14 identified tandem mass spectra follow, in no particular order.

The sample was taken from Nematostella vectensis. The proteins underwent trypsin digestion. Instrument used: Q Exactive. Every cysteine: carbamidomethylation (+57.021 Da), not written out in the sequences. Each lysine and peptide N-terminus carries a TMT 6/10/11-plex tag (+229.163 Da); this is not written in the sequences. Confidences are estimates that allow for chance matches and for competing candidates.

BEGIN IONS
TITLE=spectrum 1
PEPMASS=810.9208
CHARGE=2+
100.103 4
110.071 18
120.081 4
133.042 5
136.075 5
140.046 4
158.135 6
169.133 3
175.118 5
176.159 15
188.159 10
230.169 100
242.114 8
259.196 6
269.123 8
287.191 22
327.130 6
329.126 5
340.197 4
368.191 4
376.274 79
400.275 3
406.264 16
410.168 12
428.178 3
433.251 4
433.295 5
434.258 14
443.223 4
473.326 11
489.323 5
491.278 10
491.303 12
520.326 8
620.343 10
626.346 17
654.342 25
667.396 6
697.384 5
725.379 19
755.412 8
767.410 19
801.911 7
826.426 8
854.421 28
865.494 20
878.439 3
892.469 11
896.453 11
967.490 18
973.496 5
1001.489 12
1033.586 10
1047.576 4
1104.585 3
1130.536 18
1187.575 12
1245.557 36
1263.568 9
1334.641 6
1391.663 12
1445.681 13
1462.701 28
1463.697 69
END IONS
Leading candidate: GFGYAEFEDK
How sure: 0.99
Modified residues: only the fixed ones
Share of listed intensity explained: 60%
Bond coverage: 9 of 9
What each peak is: 120.081 is immonium F, 136.075 is immonium Y, 230.169 is cleaved tag, 259.196 is a1, 287.191 is b1, 376.274 is y1, 406.264 is a2, 434.258 is b2, 491.278 is b3, 491.303 is y2, 620.343 is y3, 626.346 is a4, 654.342 is b4, 697.384 is a5, 725.379 is b5, 767.410 is y4, 801.911 is precursor-H2O++, 826.426 is a6, 854.421 is b6, 878.439 is y5-H2O, 896.453 is y5, 967.490 is y6, 973.496 is a7, 1001.489 is b7, 1130.536 is b8, 1187.575 is y8, 1245.557 is b9, 1334.641 is y9

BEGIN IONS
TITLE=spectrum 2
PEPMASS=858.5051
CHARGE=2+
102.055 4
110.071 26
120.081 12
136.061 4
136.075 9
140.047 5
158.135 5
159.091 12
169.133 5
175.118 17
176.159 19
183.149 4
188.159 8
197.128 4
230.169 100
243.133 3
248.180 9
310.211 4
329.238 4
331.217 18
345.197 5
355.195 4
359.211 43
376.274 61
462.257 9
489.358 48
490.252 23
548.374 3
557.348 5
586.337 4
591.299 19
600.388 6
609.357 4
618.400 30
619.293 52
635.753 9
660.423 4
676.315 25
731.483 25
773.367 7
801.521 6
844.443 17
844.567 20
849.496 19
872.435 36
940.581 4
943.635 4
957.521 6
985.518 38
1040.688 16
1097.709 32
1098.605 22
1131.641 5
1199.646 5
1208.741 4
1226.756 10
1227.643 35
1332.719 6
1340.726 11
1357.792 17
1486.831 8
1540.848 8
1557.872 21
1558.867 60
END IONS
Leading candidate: EMEGPVLLEIK
How sure: 0.99
Modified residues: only the fixed ones
Share of listed intensity explained: 73%
Bond coverage: 10 of 10
What each peak is: 102.055 is immonium E, 169.133 is int(PV-CO), 197.128 is int(PV), 230.169 is cleaved tag, 243.133 is int(LE), 310.211 is int(PVL), 331.217 is a1, 359.211 is b1, 376.274 is y1, 462.257 is a2, 489.358 is y2, 490.252 is b2, 591.299 is a3, 600.388 is y3-H2O, 618.400 is y3, 619.293 is b3, 676.315 is b4, 731.483 is y4, 773.367 is b5, 844.443 is a6, 844.567 is y5, 849.496 is precursor-H2O++, 872.435 is b6, 943.635 is y6, 957.521 is a7, 985.518 is b7, 1040.688 is y7, 1097.709 is y8, 1098.605 is b8, 1199.646 is a9, 1208.741 is y9-H2O, 1226.756 is y9, 1227.643 is b9, 1340.726 is b10, 1357.792 is y10

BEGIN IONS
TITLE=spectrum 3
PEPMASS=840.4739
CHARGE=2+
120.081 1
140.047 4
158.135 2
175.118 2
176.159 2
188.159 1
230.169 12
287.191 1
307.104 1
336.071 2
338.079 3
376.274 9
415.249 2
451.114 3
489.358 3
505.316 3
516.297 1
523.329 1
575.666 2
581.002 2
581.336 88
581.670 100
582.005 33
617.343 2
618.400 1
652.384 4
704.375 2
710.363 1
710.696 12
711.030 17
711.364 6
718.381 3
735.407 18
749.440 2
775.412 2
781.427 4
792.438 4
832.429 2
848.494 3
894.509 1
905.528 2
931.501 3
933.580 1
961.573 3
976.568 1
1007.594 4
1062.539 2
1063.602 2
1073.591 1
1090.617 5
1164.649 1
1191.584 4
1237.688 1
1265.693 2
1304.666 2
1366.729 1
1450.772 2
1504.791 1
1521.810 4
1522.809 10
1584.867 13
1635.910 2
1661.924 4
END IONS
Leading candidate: GQTTSAGVMEIK
How sure: 0.90
Modified residues: only the fixed ones
Share of listed intensity explained: 14%
Bond coverage: 11 of 11
What each peak is: 230.169 is cleaved tag, 287.191 is b1, 376.274 is y1, 415.249 is b2, 489.358 is y2, 516.297 is b3, 617.343 is b4, 618.400 is y3, 704.375 is b5, 749.440 is y4, 775.412 is b6, 832.429 is b7, 905.528 is y6, 931.501 is b8, 976.568 is y7, 1062.539 is b9, 1063.602 is y8, 1164.649 is y9, 1191.584 is b10, 1265.693 is y10, 1304.666 is b11

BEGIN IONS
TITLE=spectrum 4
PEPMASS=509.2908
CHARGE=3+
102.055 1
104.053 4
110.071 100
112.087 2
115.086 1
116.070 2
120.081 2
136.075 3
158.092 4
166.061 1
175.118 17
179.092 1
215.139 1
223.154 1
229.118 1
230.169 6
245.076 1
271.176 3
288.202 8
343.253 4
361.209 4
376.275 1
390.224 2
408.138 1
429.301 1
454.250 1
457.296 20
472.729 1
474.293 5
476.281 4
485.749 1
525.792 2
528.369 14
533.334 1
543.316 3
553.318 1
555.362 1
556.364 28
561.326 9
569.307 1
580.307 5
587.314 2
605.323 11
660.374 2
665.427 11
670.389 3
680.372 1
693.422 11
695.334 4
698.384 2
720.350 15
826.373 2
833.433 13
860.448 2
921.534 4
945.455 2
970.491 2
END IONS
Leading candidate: LNVHLDESTLR
How sure: 0.99
Modified residues: only the fixed ones
Share of listed intensity explained: 80%
Bond coverage: 10 of 10
What each peak is: 102.055 is immonium E, 110.071 is immonium H, 112.087 is immonium R-NH3, 158.092 is y1-NH3, 175.118 is y1, 215.139 is int(TL), 229.118 is int(LD), 230.169 is cleaved tag, 245.076 is int(DE), 271.176 is y2-NH3, 288.202 is y2, 343.253 is b1, 429.301 is a2, 457.296 is b2, 476.281 is y4, 485.749 is y8++, 525.792 is b7++, 528.369 is a3, 556.364 is b3, 569.307 is b8++, 587.314 is y5-H2O, 605.323 is y5, 665.427 is a4, 693.422 is b4, 720.350 is y6, 833.433 is y7, 921.534 is b6, 970.491 is y8

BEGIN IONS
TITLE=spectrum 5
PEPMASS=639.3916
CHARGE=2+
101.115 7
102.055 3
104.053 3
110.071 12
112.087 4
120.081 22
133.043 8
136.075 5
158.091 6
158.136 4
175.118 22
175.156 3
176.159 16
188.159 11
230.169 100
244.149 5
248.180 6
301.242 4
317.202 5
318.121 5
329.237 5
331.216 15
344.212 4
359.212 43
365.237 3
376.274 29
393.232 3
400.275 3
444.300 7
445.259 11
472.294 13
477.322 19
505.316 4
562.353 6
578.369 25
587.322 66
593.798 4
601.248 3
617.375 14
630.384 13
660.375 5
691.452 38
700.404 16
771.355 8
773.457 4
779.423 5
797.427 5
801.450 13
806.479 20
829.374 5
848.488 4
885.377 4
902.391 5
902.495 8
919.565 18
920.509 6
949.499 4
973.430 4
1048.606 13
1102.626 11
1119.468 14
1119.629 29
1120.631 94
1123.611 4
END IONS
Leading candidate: EIDITTK
How sure: 0.99
Modified residues: only the fixed ones
Share of listed intensity explained: 51%
Bond coverage: 6 of 6
What each peak is: 102.055 is immonium E, 230.169 is cleaved tag, 331.216 is a1, 359.212 is b1, 376.274 is y1, 444.300 is a2, 472.294 is b2, 477.322 is y2, 578.369 is y3, 587.322 is b3, 630.384 is precursor-H2O++, 691.452 is y4, 700.404 is b4, 773.457 is a5, 801.450 is b5, 806.479 is y5, 902.495 is b6, 919.565 is y6

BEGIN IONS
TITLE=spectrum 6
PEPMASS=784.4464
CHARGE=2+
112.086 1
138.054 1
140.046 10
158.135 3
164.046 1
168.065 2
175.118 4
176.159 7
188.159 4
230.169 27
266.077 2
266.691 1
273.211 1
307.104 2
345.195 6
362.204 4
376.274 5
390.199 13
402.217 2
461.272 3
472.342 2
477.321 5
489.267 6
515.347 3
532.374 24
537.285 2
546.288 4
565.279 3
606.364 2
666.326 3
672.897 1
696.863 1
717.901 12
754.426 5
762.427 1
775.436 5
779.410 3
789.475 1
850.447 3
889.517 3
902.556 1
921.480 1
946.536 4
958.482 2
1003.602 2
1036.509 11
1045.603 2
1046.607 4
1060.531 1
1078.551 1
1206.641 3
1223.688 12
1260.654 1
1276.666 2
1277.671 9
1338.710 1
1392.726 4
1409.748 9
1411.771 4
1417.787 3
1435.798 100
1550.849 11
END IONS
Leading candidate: DGYTLAADKR
How sure: 0.99
Modified residues: only the fixed ones
Share of listed intensity explained: 30%
Bond coverage: 9 of 9
What each peak is: 112.086 is immonium R-NH3, 175.118 is y1, 230.169 is cleaved tag, 345.195 is b1, 402.217 is b2, 515.347 is y2-NH3, 532.374 is y2, 537.285 is a3, 565.279 is b3, 666.326 is b4, 775.436 is precursor-H2O++, 779.410 is b5, 789.475 is y5, 850.447 is b6, 902.556 is y6, 921.480 is b7, 1003.602 is y7, 1036.509 is b8, 1223.688 is y9

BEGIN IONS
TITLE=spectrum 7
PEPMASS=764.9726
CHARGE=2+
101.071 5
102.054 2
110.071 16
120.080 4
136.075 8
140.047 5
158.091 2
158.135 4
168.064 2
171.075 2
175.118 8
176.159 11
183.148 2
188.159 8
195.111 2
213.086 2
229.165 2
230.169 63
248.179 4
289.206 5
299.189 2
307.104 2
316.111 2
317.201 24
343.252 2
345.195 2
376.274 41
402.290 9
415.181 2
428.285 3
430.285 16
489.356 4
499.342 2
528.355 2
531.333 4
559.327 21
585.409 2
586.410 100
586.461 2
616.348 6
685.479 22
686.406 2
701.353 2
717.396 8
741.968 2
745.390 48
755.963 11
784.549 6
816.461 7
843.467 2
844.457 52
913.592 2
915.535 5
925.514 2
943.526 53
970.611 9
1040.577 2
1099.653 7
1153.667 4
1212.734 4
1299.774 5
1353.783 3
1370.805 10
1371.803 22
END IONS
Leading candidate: SIEGEVVPLK
How sure: 0.99
Modified residues: only the fixed ones
Share of listed intensity explained: 78%
Bond coverage: 9 of 9
What each peak is: 102.054 is immonium E, 230.169 is cleaved tag, 289.206 is a1, 316.111 is int(EGE), 317.201 is b1, 376.274 is y1, 402.290 is a2, 415.181 is int(EGEV), 430.285 is b2, 489.356 is y2, 531.333 is a3, 559.327 is b3, 586.410 is y3, 616.348 is b4, 685.479 is y4, 717.396 is a5, 745.390 is b5, 755.963 is precursor-H2O++, 784.549 is y5, 816.461 is a6, 844.457 is b6, 913.592 is y6, 915.535 is a7, 925.514 is b7-H2O, 943.526 is b7, 970.611 is y7, 1040.577 is b8, 1099.653 is y8, 1153.667 is b9, 1212.734 is y9

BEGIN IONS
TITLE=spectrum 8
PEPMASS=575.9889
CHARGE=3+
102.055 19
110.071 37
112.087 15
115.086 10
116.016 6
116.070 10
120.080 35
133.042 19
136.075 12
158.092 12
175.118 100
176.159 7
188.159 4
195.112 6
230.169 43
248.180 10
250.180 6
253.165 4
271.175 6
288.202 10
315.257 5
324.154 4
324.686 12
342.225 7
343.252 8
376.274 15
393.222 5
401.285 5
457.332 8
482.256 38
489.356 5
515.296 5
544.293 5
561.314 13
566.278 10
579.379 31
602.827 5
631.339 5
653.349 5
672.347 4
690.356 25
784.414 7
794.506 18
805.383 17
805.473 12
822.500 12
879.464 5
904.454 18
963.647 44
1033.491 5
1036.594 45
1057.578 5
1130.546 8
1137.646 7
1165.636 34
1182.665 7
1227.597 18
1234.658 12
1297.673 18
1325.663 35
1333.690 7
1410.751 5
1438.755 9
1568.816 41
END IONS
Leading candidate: LRPPEVDECLIR
How sure: 0.99
Modified residues: only the fixed ones
Share of listed intensity explained: 61%
Bond coverage: 11 of 11
What each peak is: 102.055 is immonium E, 112.087 is immonium R-NH3, 133.042 is immonium C(cam), 158.092 is y1-NH3, 175.118 is y1, 195.112 is int(PP), 230.169 is cleaved tag, 250.180 is b2++, 271.175 is y2-NH3, 288.202 is y2, 315.257 is a1, 324.154 is int(PPE), 343.252 is b1, 401.285 is y3, 544.293 is y4-NH3, 561.314 is y4, 579.379 is b3-NH3, 672.347 is y5-H2O, 690.356 is y5, 794.506 is a5, 805.383 is y6, 805.473 is b5-NH3, 822.500 is b5, 904.454 is y7, 1033.491 is y8, 1036.594 is b7, 1130.546 is y9, 1137.646 is a8, 1165.636 is b8, 1227.597 is y10, 1297.673 is a9, 1325.663 is b9, 1410.751 is a10, 1438.755 is b10

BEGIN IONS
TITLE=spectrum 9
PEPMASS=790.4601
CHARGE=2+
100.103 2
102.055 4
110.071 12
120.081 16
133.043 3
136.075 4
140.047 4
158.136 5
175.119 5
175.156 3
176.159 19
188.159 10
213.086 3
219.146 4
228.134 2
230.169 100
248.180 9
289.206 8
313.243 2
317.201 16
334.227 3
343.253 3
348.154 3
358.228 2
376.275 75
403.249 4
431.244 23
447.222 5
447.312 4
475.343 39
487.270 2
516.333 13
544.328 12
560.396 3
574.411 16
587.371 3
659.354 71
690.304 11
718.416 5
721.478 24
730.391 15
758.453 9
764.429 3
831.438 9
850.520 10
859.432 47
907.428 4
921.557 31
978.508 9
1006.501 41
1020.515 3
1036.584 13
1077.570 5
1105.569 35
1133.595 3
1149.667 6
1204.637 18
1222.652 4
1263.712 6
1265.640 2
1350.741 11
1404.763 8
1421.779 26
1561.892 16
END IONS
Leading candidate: SNLDAEFVVK
How sure: 0.99
Modified residues: only the fixed ones
Share of listed intensity explained: 76%
Bond coverage: 9 of 9
What each peak is: 102.055 is immonium E, 120.081 is immonium F, 228.134 is int(NL), 230.169 is cleaved tag, 289.206 is a1, 317.201 is b1, 348.154 is int(AEF), 376.275 is y1, 403.249 is a2, 431.244 is b2, 447.222 is int(AEFV), 475.343 is y2, 516.333 is a3, 544.328 is b3, 574.411 is y3, 659.354 is b4, 721.478 is y4, 730.391 is b5, 831.438 is a6, 850.520 is y5, 859.432 is b6, 921.557 is y6, 978.508 is a7, 1006.501 is b7, 1036.584 is y7, 1077.570 is a8, 1105.569 is b8, 1149.667 is y8, 1204.637 is b9, 1263.712 is y9

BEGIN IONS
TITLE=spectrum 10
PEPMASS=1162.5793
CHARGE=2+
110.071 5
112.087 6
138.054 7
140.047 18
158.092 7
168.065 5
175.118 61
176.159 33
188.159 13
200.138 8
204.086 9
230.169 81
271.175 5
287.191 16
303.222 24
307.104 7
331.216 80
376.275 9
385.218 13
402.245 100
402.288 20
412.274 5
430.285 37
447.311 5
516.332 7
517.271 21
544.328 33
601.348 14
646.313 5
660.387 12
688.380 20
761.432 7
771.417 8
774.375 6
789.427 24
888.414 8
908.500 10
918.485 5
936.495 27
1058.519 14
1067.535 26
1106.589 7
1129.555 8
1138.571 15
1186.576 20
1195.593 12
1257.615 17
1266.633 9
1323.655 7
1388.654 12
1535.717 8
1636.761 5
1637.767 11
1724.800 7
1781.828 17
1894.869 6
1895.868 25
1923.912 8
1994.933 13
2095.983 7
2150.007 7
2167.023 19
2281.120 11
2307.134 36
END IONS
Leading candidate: TVNGSTFMAGAGLNQEDNIR
How sure: 0.99
Modified residues: only the fixed ones
Share of listed intensity explained: 73%
Bond coverage: 18 of 19
What each peak is: 112.087 is immonium R-NH3, 158.092 is y1-NH3, 175.118 is y1, 230.169 is cleaved tag, 271.175 is y2-NH3, 303.222 is a1, 331.216 is b1, 385.218 is y3-NH3, 402.245 is y3, 402.288 is a2, 412.274 is b2-H2O, 430.285 is b2, 516.332 is a3, 517.271 is y4, 544.328 is b3, 601.348 is b4, 646.313 is y5, 660.387 is a5, 688.380 is b5, 761.432 is a6, 771.417 is b6-H2O, 774.375 is y6, 789.427 is b6, 888.414 is y7, 908.500 is a7, 918.485 is b7-H2O, 936.495 is b7, 1058.519 is y9, 1067.535 is b8, 1129.555 is y10, 1138.571 is b9, 1186.576 is y11, 1195.593 is b10, 1257.615 is y12, 1266.633 is b11, 1323.655 is b12, 1388.654 is y13, 1535.717 is y14, 1636.761 is y15, 1894.869 is y18

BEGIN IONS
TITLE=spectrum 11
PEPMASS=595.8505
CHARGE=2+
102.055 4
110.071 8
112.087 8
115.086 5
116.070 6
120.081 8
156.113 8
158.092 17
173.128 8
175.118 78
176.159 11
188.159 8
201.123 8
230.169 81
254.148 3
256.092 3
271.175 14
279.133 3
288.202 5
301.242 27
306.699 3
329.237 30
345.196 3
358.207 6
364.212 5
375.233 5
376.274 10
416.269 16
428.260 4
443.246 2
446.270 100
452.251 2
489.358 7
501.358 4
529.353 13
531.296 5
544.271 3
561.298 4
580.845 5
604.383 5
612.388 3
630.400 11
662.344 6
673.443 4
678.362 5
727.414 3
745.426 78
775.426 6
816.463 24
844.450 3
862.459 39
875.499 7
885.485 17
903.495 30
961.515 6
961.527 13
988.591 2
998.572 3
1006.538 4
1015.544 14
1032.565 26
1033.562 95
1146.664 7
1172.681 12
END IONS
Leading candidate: VSLTDASLR
How sure: 0.99
Modified residues: only the fixed ones
Share of listed intensity explained: 69%
Bond coverage: 8 of 8
What each peak is: 112.087 is immonium R-NH3, 158.092 is y1-NH3, 173.128 is int(SL-CO), 175.118 is y1, 201.123 is int(SL), 230.169 is cleaved tag, 271.175 is y2-NH3, 288.202 is y2, 301.242 is a1, 329.237 is b1, 358.207 is y3-NH3, 375.233 is y3, 416.269 is b2, 428.260 is y4-H2O, 446.270 is y4, 501.358 is a3, 529.353 is b3, 544.271 is y5-NH3, 561.298 is y5, 612.388 is b4-H2O, 630.400 is b4, 662.344 is y6, 727.414 is b5-H2O, 745.426 is b5, 775.426 is y7, 816.463 is b6, 844.450 is y8-H2O, 862.459 is y8, 875.499 is a7, 885.485 is b7-H2O, 903.495 is b7, 998.572 is b8-H2O

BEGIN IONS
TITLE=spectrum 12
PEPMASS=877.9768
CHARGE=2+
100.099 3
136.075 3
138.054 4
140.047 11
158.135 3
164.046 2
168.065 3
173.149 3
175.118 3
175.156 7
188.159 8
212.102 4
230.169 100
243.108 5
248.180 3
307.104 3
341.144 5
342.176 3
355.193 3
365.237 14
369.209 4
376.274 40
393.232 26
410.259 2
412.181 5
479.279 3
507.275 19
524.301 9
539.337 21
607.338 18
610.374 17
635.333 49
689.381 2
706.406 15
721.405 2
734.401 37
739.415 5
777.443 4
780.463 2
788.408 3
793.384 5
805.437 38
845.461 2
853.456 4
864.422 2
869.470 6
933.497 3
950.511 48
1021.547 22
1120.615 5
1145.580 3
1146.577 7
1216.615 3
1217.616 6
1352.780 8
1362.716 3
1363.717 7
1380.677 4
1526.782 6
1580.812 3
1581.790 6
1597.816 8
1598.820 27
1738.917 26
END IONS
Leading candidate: YNQVAPNEAYK
How sure: 0.99
Modified residues: only the fixed ones
Share of listed intensity explained: 72%
Bond coverage: 10 of 10
What each peak is: 136.075 is immonium Y, 212.102 is int(PN), 230.169 is cleaved tag, 243.108 is int(NQ), 341.144 is int(PNE), 342.176 is int(NQV), 365.237 is a1, 376.274 is y1, 393.232 is b1, 412.181 is int(APNE), 479.279 is a2, 507.275 is b2, 539.337 is y2, 607.338 is a3, 610.374 is y3, 635.333 is b3, 706.406 is a4, 721.405 is y4-H2O, 734.401 is b4, 739.415 is y4, 777.443 is a5, 788.408 is b5-NH3, 805.437 is b5, 853.456 is y5, 950.511 is y6, 1021.547 is y7, 1120.615 is y8, 1145.580 is b8, 1216.615 is b9, 1362.716 is y10

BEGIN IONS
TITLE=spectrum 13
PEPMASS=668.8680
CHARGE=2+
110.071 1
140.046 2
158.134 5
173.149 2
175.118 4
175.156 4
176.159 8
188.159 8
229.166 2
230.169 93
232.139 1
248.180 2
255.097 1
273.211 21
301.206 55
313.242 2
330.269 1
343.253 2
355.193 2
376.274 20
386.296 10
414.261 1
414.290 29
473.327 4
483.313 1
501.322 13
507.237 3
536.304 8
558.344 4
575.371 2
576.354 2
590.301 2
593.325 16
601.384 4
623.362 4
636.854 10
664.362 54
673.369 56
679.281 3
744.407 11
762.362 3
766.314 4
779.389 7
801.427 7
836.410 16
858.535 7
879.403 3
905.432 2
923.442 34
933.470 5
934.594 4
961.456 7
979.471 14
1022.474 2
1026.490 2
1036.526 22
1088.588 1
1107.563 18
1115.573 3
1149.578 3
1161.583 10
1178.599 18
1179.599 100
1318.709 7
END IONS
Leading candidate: ALSGDAGCK
How sure: 0.99
Modified residues: only the fixed ones
Share of listed intensity explained: 64%
Bond coverage: 8 of 8
What each peak is: 230.169 is cleaved tag, 273.211 is a1, 301.206 is b1, 376.274 is y1, 386.296 is a2, 414.290 is b2, 473.327 is a3, 483.313 is b3-H2O, 501.322 is b3, 536.304 is y2, 558.344 is b4, 593.325 is y3, 664.362 is y4, 673.369 is b5, 744.407 is b6, 762.362 is y5-NH3, 779.389 is y5, 801.427 is b7, 836.410 is y6, 905.432 is y7-H2O, 923.442 is y7, 961.456 is b8, 1036.526 is y8

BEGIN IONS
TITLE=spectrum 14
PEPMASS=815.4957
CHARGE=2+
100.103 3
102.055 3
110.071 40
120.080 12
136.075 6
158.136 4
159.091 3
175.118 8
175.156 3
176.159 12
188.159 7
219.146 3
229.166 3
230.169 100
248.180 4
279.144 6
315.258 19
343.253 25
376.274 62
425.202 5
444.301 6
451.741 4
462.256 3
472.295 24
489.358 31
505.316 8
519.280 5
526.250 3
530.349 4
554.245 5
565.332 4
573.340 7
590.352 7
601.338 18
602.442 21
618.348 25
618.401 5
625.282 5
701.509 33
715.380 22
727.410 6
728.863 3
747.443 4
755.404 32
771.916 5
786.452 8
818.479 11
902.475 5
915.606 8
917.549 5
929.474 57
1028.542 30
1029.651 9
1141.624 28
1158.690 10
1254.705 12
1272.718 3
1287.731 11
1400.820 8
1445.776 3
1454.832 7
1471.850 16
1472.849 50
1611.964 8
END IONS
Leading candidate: LEENVDVLLK
How sure: 0.99
Modified residues: only the fixed ones
Share of listed intensity explained: 59%
Bond coverage: 8 of 9
What each peak is: 102.055 is immonium E, 230.169 is cleaved tag, 315.258 is a1, 343.253 is b1, 376.274 is y1, 444.301 is a2, 472.295 is b2, 489.358 is y2, 573.340 is a3, 601.338 is b3, 602.442 is y3, 701.509 is y4, 715.380 is b4, 915.606 is y6, 929.474 is b6, 1028.542 is b7, 1029.651 is y7, 1141.624 is b8, 1158.690 is y8, 1254.705 is b9, 1287.731 is y9